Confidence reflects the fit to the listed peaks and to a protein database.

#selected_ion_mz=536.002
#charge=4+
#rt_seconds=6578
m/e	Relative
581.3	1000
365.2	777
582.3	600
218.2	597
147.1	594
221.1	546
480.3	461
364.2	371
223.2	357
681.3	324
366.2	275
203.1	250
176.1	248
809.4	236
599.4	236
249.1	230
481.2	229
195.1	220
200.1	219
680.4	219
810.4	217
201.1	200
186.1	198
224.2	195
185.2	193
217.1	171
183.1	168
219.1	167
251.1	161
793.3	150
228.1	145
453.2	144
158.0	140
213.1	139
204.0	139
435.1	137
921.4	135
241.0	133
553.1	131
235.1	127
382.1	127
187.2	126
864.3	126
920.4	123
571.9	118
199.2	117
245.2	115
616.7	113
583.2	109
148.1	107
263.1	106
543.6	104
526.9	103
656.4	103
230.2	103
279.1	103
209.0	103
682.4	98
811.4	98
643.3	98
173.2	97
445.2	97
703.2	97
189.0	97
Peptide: unidentified

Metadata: Origin (species): Mus musculus. Digestion protease: trypsin. Fragments were measured at unit resolution, so match them within 0.5 m/z.